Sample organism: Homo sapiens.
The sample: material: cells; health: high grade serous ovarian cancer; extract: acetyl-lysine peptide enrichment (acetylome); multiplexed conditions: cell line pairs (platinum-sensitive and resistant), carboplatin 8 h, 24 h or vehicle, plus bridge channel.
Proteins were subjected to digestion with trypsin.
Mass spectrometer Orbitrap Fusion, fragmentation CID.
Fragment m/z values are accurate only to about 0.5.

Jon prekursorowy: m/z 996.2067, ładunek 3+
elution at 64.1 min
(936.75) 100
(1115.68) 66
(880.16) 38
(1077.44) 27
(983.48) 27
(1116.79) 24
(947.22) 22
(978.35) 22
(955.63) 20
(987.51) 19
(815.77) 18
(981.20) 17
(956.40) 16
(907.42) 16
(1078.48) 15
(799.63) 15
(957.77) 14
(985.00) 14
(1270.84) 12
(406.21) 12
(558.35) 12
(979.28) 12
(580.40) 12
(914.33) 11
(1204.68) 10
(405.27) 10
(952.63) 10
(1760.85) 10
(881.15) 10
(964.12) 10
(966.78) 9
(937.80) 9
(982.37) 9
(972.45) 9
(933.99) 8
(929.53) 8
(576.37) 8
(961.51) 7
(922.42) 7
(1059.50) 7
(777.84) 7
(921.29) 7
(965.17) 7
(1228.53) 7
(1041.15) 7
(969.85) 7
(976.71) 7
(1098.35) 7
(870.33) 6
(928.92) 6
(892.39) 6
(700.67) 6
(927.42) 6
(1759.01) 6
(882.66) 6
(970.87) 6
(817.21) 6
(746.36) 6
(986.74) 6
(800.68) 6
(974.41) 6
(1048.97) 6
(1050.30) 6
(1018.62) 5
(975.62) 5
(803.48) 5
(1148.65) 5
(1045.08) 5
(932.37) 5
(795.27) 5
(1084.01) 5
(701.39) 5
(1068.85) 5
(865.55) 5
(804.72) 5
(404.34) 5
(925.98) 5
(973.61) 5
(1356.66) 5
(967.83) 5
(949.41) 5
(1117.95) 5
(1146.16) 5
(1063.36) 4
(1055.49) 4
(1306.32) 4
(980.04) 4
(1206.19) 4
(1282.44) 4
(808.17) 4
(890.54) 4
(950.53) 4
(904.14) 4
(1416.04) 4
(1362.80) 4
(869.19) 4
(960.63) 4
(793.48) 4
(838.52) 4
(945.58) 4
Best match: [TMT6plex]-HNVPDDGLPLQSQQLPQSGK[Acetyl]EAK[TMT6plex]
Estimated probability: 0.99
Formula: C124[13C]8H214N34[15N]2O42; Theoretical neutral mass: 2985.5925 Da; Precursor error: +1.9 ppm; Explained intensity: 43%; Bonds covered: 14 of 22; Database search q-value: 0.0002; Protein: Tuftelin-interacting protein 11 (TFIP11, Q9UBB9); Position in protein: 289-311; Protein's organism: Homo sapiens; Neutral mass: 2985.598 Da
Peak labels: y3 at 576.37 | y4 at 746.36 | y5 at 803.48 | y6 at 890.54 | y7 at 1018.62 | y8 at 1115.68 | y10 at 1356.66 | y15++ at 955.63 | y18++ at 1098.35 | b3 at 580.40 | b6 at 907.42 | b8 at 1077.44 | b13++ at 815.77 | b14 at 1759.01 | b14++ at 880.16 | b15++ at 936.75 | b16++ at 985.00 | b20++ at 1206.19 | b21++ at 1270.84 | b22++ at 1306.32 | b8-H2O at 1059.50 | y3-H2O or y8++ at 558.35 | b8 iso1 at 1078.48 | y8 iso1 at 1116.79